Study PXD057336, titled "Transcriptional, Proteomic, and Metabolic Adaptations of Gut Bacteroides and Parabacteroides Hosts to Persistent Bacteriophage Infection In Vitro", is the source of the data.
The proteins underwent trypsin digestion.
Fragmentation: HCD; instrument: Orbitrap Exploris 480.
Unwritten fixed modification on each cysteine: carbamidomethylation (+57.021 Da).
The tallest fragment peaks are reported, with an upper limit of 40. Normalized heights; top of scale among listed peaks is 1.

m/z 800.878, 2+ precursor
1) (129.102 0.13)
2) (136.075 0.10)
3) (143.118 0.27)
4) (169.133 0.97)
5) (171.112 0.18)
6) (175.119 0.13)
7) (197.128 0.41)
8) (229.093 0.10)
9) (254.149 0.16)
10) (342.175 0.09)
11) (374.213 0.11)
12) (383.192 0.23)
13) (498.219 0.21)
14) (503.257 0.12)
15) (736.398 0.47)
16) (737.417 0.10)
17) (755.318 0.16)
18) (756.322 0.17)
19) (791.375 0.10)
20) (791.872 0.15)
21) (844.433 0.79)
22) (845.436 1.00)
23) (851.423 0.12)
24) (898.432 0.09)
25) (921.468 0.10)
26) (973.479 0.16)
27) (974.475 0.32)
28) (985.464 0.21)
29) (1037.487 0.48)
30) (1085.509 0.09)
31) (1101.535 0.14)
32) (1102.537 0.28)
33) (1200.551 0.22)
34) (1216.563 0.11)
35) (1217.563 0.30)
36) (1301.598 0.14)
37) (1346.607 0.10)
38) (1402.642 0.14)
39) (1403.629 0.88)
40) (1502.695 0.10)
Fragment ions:
- 175.119: y1
- 736.398: y6
- 851.423: y7
- 1037.487: y9
- 1200.551: y10
- 1301.598: y11
- 171.112: b2
- 383.192: b4-H2O
- 143.118: a2
- 791.872: p-H2O^2+
- 136.075: imm Y
Interpretation: GIETYGEDPYLTSR (confidence 0.99)
Calculated mass: 1599.7417 Da | Bond coverage: 7 of 13